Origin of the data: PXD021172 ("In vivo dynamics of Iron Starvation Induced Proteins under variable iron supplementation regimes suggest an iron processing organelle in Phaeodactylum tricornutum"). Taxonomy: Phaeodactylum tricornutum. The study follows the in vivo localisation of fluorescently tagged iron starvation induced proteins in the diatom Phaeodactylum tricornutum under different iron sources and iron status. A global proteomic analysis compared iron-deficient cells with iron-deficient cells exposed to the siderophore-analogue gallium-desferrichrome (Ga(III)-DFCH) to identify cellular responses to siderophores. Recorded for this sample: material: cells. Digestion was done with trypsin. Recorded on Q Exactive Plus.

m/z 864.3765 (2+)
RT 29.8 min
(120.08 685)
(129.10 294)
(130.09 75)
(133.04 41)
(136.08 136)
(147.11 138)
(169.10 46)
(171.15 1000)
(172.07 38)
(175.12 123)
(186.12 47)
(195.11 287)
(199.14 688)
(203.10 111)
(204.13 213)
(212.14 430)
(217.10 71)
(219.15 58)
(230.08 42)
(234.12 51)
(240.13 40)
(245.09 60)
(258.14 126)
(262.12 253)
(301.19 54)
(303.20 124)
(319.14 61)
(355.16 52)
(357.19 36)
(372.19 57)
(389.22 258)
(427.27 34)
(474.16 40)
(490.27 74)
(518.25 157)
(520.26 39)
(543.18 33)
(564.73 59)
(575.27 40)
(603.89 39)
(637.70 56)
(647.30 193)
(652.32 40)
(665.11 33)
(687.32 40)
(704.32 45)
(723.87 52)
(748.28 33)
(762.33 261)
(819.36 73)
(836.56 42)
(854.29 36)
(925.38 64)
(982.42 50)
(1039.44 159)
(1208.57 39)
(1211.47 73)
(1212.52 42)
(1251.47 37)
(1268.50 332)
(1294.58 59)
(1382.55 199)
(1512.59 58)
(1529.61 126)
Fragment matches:
- 147.11: y1
- 389.22: y3
- 518.25: y4
- 647.30: y5
- 762.33: y6
- 925.38: y7
- 1039.44: y8
- 1211.47: y9
- 1268.50: y10
- 1382.55: y11
- 1529.61: y12
- 199.14: b2
- 129.10: y1-H2O
- 130.09: y1-NH3
- 258.14: y2-NH3
- 372.19: y3-NH3
- 1251.47: y10-NH3
- 1512.59: y12-NH3
- 171.15: a2
- 172.07: int NG
- 230.08: int GD(+57.02)
- 234.12: int FN-CO
- 262.12: int FN
- 319.14: int FNG
- 120.08: imm F
- 136.08: imm Y
Proposed peptide: VVFNGD(+57.02)NYDEENQK
Match probability: 0.90
Modified residues: carbamidomethylation on D6 | Molecular formula: C73H106N20O29 | Calculated monoisotopic mass: 1726.7435 Da | Mass error: -2.9 ppm | Explained intensity: 67% | Bond coverage: 11 of 13 | Source protein: GLNA, glutamine synthase (GLNA, B7G6Q6) | Location: 534-547 | Species: Phaeodactylum tricornutum | Measured neutral mass: 1726.738 Da